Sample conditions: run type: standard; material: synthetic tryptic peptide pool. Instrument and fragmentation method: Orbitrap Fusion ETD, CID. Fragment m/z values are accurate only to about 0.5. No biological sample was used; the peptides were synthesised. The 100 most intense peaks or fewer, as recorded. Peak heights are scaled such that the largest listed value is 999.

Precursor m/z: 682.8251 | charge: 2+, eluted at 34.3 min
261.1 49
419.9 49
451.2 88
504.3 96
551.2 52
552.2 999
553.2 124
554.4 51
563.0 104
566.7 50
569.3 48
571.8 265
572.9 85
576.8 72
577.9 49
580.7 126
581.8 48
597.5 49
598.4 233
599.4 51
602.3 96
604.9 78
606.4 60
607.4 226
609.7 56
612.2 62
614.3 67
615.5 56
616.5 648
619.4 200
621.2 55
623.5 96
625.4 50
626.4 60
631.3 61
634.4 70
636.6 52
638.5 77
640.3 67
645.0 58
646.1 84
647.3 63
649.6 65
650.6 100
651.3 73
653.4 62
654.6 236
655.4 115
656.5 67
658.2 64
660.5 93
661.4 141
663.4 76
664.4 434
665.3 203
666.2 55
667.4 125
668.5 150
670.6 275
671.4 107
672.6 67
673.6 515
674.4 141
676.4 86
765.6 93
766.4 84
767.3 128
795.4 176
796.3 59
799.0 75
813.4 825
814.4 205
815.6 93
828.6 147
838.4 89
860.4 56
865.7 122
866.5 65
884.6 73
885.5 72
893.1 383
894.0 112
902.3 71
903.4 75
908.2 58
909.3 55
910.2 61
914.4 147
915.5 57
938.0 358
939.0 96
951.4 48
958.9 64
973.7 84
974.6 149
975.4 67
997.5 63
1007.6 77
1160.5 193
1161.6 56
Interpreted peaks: b4 at 451.2, y5 at 552.2, y5 13C at 553.2, b5 at 598.4, b5 13C at 599.4, b11²⁺ at 616.5, b6-H2O at 667.4, precursor-H2O²⁺ at 673.6, y7 at 767.3, b7-H2O at 795.4, b7 at 813.4, b7 13C at 814.4, y8 at 914.4, y8 13C at 915.5, b9 at 997.5, b10 at 1160.5, b10 13C at 1161.6
Matches:
1) SHLIFSQPSYAD - 99%
PTMs: none
Chemical formula: C62H89N15O20
Calculated monoisotopic mass: 1363.6408 Da
Bonds covered: 6 of 11
Precursor neutral mass: 1363.636 Da
Order not shown by the fragments: S1-I4, S6-Q7, P8-S9